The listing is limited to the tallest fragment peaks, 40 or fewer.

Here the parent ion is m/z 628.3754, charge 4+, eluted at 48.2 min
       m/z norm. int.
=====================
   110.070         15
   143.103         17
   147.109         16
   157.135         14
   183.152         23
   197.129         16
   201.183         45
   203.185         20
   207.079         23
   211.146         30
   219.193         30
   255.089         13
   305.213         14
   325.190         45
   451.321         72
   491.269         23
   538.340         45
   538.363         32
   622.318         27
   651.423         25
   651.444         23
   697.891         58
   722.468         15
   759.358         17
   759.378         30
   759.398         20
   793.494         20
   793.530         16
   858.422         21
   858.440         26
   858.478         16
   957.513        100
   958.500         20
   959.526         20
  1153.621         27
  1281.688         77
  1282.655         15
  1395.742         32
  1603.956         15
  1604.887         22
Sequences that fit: {"(+304.21)-GEMHVVPVQLPLIAALSK(+304.21)": "99%"}
Molecular formula: C101[13C]14H196N28[15N]2O29S
Monoisotopic mass: 2509.4916 Da
Error: -7.6 ppm
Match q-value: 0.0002
Observed mass: 2509.472 Da
Residues the ladder does not order: G1-E2, P7-V8, P11-L12
What each peak is: 110.07: immonium H | 197.13: VP internal | 305.21: tag ion | 451.32: y1 | 491.27: b2 | 538.34: y2 | 622.32: b3 | 651.44: y3 | 697.89: b10(2+) | 722.47: y4 | 759.38: b4 | 793.49: y5 | 858.44: b5 | 957.51: b6 | 1153.62: b8 | 1281.69: b9 | 1604.89: b12

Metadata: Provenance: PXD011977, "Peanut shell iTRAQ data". The material is from Arachis hypogaea. Proteolysis was carried out with trypsin. For these measurements the instrument was TripleTOF 5600.